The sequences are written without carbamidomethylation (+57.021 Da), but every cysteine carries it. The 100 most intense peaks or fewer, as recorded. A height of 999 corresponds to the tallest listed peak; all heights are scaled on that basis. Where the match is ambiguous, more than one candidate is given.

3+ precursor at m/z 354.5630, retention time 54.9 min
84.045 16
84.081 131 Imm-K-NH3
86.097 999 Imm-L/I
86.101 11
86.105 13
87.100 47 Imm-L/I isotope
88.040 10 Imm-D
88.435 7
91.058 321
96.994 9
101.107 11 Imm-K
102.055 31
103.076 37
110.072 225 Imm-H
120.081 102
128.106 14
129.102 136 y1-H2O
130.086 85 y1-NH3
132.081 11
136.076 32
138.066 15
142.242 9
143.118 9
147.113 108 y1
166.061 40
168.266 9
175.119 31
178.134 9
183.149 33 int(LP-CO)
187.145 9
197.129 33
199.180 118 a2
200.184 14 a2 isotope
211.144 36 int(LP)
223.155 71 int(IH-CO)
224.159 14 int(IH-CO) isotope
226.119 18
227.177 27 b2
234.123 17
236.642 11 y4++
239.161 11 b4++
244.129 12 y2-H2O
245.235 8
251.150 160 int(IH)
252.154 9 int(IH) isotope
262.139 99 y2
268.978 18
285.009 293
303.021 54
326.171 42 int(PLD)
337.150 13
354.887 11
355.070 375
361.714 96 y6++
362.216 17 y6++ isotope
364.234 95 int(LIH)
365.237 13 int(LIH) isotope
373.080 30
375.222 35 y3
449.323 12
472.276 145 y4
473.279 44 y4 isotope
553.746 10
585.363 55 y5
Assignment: LLIHLPLDK - very strong
Formula: C51H88N12O12; Theoretical neutral mass: 1060.6645 Da; Precursor error: +2.5 ppm; Share of listed intensity explained: 64%; Species: Homo sapiens; Measured neutral mass: 1060.667 Da

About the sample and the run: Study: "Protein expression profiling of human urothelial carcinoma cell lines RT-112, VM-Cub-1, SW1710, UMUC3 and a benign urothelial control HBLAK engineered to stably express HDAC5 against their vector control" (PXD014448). Sample species: Homo sapiens. Experimental condition: strain: SW1710; material: cultured cells; genotype: empty vector control; health: urothelial carcinoma; medium: DMEM GlutaMAX with 10% fetal calf serum. Protein digestion was performed with trypsin. Instrument: Q Exactive; fragmentation: HCD.